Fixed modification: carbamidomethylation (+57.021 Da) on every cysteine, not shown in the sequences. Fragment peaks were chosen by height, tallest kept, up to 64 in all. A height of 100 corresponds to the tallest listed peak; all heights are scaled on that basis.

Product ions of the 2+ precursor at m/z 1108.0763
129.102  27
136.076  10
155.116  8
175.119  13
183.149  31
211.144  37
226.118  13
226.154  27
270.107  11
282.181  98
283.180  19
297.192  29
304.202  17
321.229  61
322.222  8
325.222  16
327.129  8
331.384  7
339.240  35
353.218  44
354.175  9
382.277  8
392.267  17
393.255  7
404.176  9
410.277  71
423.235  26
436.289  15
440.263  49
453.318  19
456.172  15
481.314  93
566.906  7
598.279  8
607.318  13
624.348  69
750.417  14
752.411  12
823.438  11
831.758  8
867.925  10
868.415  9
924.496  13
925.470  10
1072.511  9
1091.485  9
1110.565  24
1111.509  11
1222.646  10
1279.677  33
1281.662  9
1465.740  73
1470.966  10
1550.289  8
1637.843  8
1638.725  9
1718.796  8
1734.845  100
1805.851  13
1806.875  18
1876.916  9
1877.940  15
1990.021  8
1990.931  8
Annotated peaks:
| m/z | ion |
|---|---|
| 175.119 | y1 |
| 440.263 | y4 |
| 624.348 | y6 |
| 752.411 | y7 |
| 823.438 | y8 |
| 924.496 | y9 |
| 1222.646 | y12 |
| 1279.677 | y13 |
| 1465.740 | y15 |
| 1734.845 | y18 |
| 867.925 | y18(2+) |
| 1876.916 | y20 |
| 1990.021 | y21 |
| 226.154 | b2 |
| 339.240 | b3 |
| 410.277 | b4 |
| 481.314 | b5 |
| 750.417 | b8 |
| 423.235 | y4-17 |
| 607.318 | y6-17 |
| 321.229 | b3-18 |
| 392.267 | b4-18 |
| 393.255 | b4-17 |
| 453.318 | a5 |
| 183.149 | internal-PL-28 |
| 211.144 | internal-PL |
| 226.118 | internal-QP |
| 270.107 | internal-PGD |
| 282.181 | internal-PLA |
| 327.129 | internal-PGDG |
| 353.218 | internal-PLAA |
| 456.172 | internal-PGDGE |
Top hit: KPLAAPGDGEGLGQTAQPSPPAR
Conf.: almost certain
Chemical formula: C95H155N29O32
Explained intensity: 73%

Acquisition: Recorded for this sample: run type: standard. Fragment ions were generated by HCD. These are synthetic peptides, not a digest.